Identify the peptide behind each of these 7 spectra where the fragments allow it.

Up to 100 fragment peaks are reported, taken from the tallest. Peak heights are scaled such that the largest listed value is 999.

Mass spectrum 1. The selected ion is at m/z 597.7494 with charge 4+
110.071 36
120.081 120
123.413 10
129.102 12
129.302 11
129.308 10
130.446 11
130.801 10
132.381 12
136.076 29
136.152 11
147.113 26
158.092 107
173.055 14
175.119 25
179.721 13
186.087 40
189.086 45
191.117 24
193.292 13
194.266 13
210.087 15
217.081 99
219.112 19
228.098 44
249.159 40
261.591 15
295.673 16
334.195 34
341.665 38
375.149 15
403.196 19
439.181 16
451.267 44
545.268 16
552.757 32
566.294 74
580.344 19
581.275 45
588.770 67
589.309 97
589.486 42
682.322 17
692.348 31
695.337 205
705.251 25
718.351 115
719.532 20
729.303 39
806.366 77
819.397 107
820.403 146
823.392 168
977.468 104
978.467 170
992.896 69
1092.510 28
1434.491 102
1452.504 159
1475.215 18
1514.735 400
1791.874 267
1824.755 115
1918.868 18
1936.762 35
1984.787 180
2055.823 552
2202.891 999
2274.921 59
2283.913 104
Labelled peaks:
ion	m/z
y1 +R	175.119
y3 +YL	451.267
y4 +D	566.294
y5 +E	695.337
y6 +Q	823.392
y15	1824.755
y16 +C[Carbamidomethyl]	1984.787
y16++	992.896
y17 +A	2055.823
y18 +F	2202.891
b2 +NA	186.087
b13	1452.504
y6-NH3	806.366
y6-H2O++	403.196
b13-H2O	1434.491
a2	158.092
int AF-CO	191.117
int AF	219.112
imm. F	120.081
imm. Y	136.076
Candidates:
* NAFAC[Carbamidomethyl]FDEEATGTIQEDYLR, carrying a calcium ion in place of two protons (+37.947 Da) at an undetermined site (90%)

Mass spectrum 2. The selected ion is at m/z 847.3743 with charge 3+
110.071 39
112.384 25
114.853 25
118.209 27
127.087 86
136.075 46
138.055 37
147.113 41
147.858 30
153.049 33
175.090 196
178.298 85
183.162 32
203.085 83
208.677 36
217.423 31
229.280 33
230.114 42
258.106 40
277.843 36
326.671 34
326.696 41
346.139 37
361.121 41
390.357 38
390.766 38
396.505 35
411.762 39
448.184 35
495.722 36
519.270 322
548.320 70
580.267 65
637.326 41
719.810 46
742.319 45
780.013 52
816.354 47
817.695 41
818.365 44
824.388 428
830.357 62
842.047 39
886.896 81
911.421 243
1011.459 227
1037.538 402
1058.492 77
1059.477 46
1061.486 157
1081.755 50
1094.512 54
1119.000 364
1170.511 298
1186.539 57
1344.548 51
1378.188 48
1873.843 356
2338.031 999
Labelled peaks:
ion	m/z
y6	580.267
y8 +PF	824.388
y9 +S	911.421
y10 +F	1058.492
y11 +Q	1186.539
y15++	830.357
y16++ +L	886.896
y17 +T	1873.843
y19++ +TF	1061.486
y20++ +D	1119.000
y21 +T	2338.031
y21+++	780.013
b2 +AM	203.085
a2	175.090
imm. H	110.071
Candidates:
* AMTDTFTLQAHDQFSPFSSSSGR with a sodium ion in place of a proton (+21.982 Da); the site is not settled (90%)
Protein match: Methylcrotonoyl-CoA carboxylase subunit alpha, mitochondrial (MCCC1, Q96RQ3)
Residues: 521-543

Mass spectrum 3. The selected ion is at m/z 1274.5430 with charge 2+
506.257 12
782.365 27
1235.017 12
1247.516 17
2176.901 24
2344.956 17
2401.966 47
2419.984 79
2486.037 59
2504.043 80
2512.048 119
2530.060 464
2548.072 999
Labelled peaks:
ion	m/z
y6	506.257
y8 +FE	782.365
y20	2176.901
b21	2344.956
b22 +G	2401.966
parent	2548.072
Candidates:
* EIETYHNLLEGGQEDFESSGAGK with a calcium ion in place of two protons (+37.947 Da); the site is not settled (40%)
* none of these (60%)

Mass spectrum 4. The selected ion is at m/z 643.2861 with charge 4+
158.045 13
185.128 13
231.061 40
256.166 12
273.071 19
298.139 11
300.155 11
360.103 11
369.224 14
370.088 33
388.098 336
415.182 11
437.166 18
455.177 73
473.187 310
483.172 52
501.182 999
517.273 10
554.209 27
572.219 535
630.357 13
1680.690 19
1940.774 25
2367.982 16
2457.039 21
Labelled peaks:
ion	m/z
y4	517.273
y5 +L	630.357
y20	2457.039
b2 +IA	185.128
b14	1680.690
b16 +ME	1940.774
y19-H2O	2367.982
Candidates:
* IAQLEEELEEEQSNMELLNDR plus a calcium ion in place of two protons (+37.947 Da), site not determined (40%)
* none of these (60%)

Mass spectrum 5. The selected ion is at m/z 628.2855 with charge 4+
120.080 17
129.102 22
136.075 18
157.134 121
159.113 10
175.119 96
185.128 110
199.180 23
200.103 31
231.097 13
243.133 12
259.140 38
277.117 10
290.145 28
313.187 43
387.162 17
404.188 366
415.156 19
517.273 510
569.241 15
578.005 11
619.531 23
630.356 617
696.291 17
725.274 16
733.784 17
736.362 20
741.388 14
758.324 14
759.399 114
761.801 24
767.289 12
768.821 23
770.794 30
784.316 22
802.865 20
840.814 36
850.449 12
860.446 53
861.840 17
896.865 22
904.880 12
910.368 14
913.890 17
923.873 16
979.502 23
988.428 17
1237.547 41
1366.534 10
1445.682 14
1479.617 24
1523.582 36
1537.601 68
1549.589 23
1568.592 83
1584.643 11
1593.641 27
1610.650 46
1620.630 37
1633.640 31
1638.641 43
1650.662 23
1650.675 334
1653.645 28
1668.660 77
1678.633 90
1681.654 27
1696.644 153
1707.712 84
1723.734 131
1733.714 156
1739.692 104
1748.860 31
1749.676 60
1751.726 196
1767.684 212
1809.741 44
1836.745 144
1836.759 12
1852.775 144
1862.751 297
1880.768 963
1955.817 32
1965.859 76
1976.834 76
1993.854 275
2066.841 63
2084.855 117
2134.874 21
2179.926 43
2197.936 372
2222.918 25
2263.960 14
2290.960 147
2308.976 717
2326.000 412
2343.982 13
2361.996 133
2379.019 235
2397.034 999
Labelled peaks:
ion	m/z
y1 +R	175.119
y2 +D	290.145
y3 +N	404.188
y4 +I	517.273
y4++	259.140
y5 +L	630.356
y6 +E	759.399
y7 +T	860.446
y13	1584.643
y15++ +EL	913.890
y16 +E	1955.817
y17 +E	2084.855
y18 +L	2197.936
y19 +Q	2326.000
y20 +A	2397.034
b2 +IA	185.128
b3 +Q	313.187
b12	1479.617
b14 +GN	1650.675
b15 +T	1751.726
b16 +E	1880.768
b17 +L	1993.854
y3-NH3	387.162
y6-H2O	741.388
y13-NH3++	784.316
y15-NH3	1809.741
y15-H2O++	904.880
y17-H2O	2066.841
y18-H2O	2179.926
y19-NH3	2308.976
y20-H2O	2379.019
b14-NH3	1633.640
b15-H2O	1733.714
b16-H2O	1862.751
b17-NH3	1976.834
a2	157.134
a15	1723.734
a16	1852.775
a17	1965.859
int AQ	200.103
int TE	231.097
int LE	243.133
Candidates:
* IAQLEEELEEEQGNTELINDR + a calcium ion in place of two protons (+37.947 Da) (site open) (90%)
Protein match: Myosin-9 (MYH9, P35579)
Residues: 1731-1751

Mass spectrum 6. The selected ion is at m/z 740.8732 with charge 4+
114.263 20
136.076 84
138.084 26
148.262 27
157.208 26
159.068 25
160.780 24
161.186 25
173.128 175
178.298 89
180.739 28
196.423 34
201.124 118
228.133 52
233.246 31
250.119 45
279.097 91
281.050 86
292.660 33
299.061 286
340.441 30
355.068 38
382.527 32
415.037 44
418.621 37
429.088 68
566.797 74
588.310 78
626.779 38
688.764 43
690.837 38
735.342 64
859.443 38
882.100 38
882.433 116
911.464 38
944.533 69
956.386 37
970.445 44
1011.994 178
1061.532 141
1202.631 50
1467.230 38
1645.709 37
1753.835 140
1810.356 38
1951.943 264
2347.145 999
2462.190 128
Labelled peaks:
ion	m/z
y5	588.310
y16	1951.943
y17++ +A	1011.994
y18++ +V	1061.532
y21 +NPE	2462.190
b2 +SL	201.124
a2	173.128
Candidates:
* SLVQANPEVAMDSIIHMTQH[Carbamidomethyl]ISPTQR (10%)
* SLVQANPEVAM[Carbamidomethyl]DSIIHMTQHISPTQR (10%)
* SLVQANPEVAMDSIIH[Carbamidomethyl]MTQHISPTQR (10%)
* SLVQANPEVAMDSIIHM[Carbamidomethyl]TQHISPTQR (5%)
* none of these (65%)

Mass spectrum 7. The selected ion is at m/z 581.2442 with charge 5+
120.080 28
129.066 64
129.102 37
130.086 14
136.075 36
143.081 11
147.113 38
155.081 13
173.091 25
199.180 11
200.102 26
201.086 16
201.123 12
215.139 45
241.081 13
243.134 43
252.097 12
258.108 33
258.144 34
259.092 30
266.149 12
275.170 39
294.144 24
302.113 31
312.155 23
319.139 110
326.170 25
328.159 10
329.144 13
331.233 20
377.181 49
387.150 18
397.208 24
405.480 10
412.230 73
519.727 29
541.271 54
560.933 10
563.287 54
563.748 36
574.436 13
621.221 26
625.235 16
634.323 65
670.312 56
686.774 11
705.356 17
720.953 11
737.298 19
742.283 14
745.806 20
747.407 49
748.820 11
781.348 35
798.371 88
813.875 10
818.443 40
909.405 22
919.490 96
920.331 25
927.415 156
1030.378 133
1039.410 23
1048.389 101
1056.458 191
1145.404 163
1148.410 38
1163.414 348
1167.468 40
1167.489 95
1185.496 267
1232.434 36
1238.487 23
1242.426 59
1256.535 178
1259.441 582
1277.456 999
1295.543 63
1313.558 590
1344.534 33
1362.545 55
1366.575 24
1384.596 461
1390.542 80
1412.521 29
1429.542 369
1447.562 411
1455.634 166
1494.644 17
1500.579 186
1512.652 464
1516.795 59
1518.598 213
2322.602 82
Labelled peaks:
ion	m/z
y1 +K	147.113
y2 +Q	275.170
y3 +H	412.230
y4 +E	541.271
y5 +E	670.312
y6 +Q	798.371
y7 +E	927.415
y8 +E	1056.458
y9 +E	1185.496
y10 +A	1256.535
y11 +G	1313.558
y12 +A	1384.596
y13 +A	1455.634
y14 +G	1512.652
b9	920.331
b10 +Q	1048.389
b11 +D	1163.414
b12 +N	1277.456
b13 +L	1390.542
b14 +G	1447.562
b15 +A	1518.598
y1-H2O	129.102
y1-NH3	130.086
y2-NH3	258.144
y6-NH3	781.348
y7-H2O	909.405
y8-H2O++	519.727
y9-H2O	1167.489
y11-H2O	1295.543
y12-H2O	1366.575
y14-H2O	1494.644
b10-H2O	1030.378
b11-H2O	1145.404
b12-H2O	1259.441
b14-H2O	1429.542
b15-H2O	1500.579
a13	1362.545
int GA	129.066
int AA	143.081
int GP	155.081
int AE-CO	173.091
int GAA	200.102
int AE	201.086
int TV	201.123
int EE-H2O	241.081
int EQ	258.108
int EE	259.092
int AGAE	329.144
int EEQ	387.150
Candidates:
* EGPGPEDTVQDNLGAAGAEEEQEEHQK and a calcium ion in place of two protons (+37.947 Da), position not fixed by the fragments (90%)
Protein match: Lymphocyte-specific protein 1 (LSP1, P33241)
Residues: 143-169

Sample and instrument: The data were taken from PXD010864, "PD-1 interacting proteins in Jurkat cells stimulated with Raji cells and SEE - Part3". The sample comes from Homo sapiens. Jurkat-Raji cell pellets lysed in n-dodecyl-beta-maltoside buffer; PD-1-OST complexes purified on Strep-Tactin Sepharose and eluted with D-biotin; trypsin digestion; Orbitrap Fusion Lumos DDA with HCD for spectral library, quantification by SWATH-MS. Protein digestion was performed with trypsin. These spectra were measured on Orbitrap Fusion Lumos. Note that fragments of known charge are reported as if singly charged.